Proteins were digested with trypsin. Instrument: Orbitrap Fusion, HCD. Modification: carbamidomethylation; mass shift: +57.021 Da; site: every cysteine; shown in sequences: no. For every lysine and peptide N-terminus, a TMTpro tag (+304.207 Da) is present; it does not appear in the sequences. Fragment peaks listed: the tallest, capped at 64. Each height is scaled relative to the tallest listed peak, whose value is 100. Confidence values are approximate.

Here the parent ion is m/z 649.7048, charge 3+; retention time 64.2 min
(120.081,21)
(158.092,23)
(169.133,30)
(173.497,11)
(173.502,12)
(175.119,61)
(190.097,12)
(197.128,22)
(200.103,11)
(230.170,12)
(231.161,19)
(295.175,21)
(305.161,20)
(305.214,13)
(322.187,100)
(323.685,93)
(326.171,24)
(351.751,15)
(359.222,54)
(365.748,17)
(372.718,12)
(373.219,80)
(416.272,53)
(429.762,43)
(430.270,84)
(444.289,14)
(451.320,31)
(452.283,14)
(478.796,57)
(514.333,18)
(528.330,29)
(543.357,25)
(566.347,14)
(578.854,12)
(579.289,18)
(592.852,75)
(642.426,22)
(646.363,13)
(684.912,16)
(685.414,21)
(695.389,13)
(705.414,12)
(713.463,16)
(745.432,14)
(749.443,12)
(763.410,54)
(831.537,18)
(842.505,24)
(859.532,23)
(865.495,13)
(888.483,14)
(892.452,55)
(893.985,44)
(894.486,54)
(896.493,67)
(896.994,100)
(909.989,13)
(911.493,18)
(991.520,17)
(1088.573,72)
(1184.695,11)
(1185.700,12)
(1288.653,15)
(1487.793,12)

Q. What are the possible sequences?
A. RVVAEPVELAQEFR (secure, 99%)

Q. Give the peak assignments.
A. immonium F = 120.08, y1-NH3 = 158.09, internal PV-CO = 169.13, y1 = 175.12, internal PV = 197.13, internal AQ = 200.10, b1^2+ = 231.16, y2-NH3 = 305.16, whole tag = 305.21, y2 = 322.19, internal EPV = 326.17, b4^2+ = 365.75, b5^2+ = 430.27, b6^2+ = 478.80, b7^2+ = 528.33, b2-NH3 = 543.36, y4 = 579.29, b8^2+ = 592.85, b3-NH3 = 642.43, b10^2+ = 684.91, b10^2+ isotope = 685.41, b4-NH3 = 713.46, y6 = 763.41, a5 = 831.54, b5-NH3 = 842.51, b5 = 859.53, y7 = 892.45, y8 = 991.52, y9 = 1088.57, b8 = 1184.70, b8 isotope = 1185.70, y11 = 1288.65

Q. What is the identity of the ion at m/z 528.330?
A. m/z 528.330, ion b7^2+, the first 7 residues (RVVAEPV), charge 2+.

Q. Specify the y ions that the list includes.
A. y1, y2, y4, y6, y7, y8, y9 and y11.

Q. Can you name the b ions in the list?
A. b1, b4, b5, b6, b7, b8 and b10.